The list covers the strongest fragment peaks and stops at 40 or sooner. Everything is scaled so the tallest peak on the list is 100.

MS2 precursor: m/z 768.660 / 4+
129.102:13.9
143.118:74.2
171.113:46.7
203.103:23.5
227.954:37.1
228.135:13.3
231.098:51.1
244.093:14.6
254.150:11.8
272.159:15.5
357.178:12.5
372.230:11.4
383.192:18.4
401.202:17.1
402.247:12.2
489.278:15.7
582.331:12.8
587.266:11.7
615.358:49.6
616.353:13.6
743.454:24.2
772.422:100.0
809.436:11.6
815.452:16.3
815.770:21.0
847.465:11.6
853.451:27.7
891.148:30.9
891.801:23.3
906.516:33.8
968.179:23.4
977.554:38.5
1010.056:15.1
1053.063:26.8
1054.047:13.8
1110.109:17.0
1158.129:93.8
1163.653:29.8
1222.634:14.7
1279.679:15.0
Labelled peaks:
y4 402.247
y6 +NV 615.358
y7 +K 743.454
y7^2+ 372.230
y8 +Y 906.516
y9 +A 977.554
y9^2+ 489.278
y11 +SV 1163.653
y11^2+ 582.331
y19^2+ 1053.063
y21^2+ +PL 1158.129
y21^3+ 772.422
y23^2+ +NE 1279.679
y23^3+ 853.451
y24^3+ +L 891.148
b2 +AV 171.113
b3 +T 272.159
b4 +E 401.202
b3-18 254.150
b4-18 383.192
a2 143.118
int. TE-28 203.103
int. LN 228.135
int. TE 231.098
int. NE 244.093
int. ELN 357.178
Peptide call: AVTELNEPLSNEDRNLLSVAYKNVVGAR
Estimated probability: 0.90
Modifications: none
Calculated monoisotopic mass: 3070.6047 Da
Explained intensity: 77%
Backbone bonds with an ion: 12 of 27
Taxon: Mus musculus
Residues the ladder does not order: A1-V2, N6-E7, P8-L9, S10-L17, S18-V19, N23-V24, V25-R28

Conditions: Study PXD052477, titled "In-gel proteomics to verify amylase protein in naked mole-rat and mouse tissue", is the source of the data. The study covers Mus musculus and Heterocephalus glaber. Recorded for this sample: extract: in-gel tryptic digest. The enzyme used for digestion was trypsin. The mass spectrometer used was Orbitrap Exploris 480, with HCD as the fragmentation method.